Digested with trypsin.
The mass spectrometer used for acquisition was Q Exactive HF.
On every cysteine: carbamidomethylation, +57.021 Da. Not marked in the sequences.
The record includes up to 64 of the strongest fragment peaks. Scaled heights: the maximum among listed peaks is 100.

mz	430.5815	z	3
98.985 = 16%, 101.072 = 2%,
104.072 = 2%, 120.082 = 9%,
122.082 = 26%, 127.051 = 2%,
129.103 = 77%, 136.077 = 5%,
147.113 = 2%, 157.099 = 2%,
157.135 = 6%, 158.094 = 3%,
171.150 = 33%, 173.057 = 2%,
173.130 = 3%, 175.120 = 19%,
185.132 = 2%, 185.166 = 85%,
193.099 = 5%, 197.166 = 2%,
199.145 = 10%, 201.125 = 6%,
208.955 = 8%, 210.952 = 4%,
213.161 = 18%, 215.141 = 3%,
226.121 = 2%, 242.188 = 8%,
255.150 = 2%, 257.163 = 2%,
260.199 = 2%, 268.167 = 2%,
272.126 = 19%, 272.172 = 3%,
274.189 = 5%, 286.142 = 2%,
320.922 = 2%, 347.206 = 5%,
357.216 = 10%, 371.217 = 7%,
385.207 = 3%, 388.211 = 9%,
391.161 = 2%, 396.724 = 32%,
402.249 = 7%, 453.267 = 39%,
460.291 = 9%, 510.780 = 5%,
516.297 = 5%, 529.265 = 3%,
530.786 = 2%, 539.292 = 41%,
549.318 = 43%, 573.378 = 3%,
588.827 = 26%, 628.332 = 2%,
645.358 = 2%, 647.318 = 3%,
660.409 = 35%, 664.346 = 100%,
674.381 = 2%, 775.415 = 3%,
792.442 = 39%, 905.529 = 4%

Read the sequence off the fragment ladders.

The precursor ion at m/z 430.5815 carries charge 3+, so its neutral mass is 1288.723 Da.

The y-ion series, read from the C-terminus, with a start of 19.018 (water plus a proton):
y1 175.120: +156.102 = R
y2 274.189: +99.069 = V
y3 402.249: +128.060 = Q
y4 549.318: +147.069 = F
y5 664.346: +115.028 = D
y6 792.442: +128.096 = K
y7 905.529: +113.087 = L/I
How far from the last y ion to MH+? 384.20 = an unresolved gap

From a start of one proton (1.007), the b ions read from the N-terminal end:
b2 213.161: +212.154 = a gap that may be L/I + V (this step gives no order)
b4 385.207: +172.046 = a gap that may be D + G (this step gives no order)

That gives [gap 212.154][gap 172.046]LKDFQVR; these steps do not settle the rest. Mass does not tell L from I, so L stands for either.

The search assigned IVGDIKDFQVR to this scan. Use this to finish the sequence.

212.154 Da is IV, whose residues add up to 212.152.
172.046 Da is GD, whose residues add up to 172.048.
Its calculated mass is 1288.714 Da, and the precursor gives 1288.723.

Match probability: 0.99
Fragment ions: 101.072: immonium Q; 120.082: immonium F; 129.103: internal VG-CO; 157.099: internal VG; 158.094: y1-NH3; 173.057: internal GD; 175.120: y1; 185.166: a2; 213.161: b2; 242.188: a3; 257.163: y2-NH3; 272.126: internal VGD; 274.189: y2; 286.142: internal GDI; 357.216: a4; 371.217: b7++; 385.207: b4; 388.211: y6-NH3++; 391.161: internal DFQ; 396.724: y6++; 402.249: y3; 453.267: y7++; 510.780: y8++; 539.292: y9++; 549.318: y4; 588.827: y10++; 647.318: y5-NH3; 664.346: y5; 775.415: y6-NH3; 792.442: y6; 905.529: y7
Looks chimeric with: VVSLLATR (2+, m/z 429.78): 199.145: b2; 347.206: y3; 460.291: y4; 573.378: y5; 660.409: y6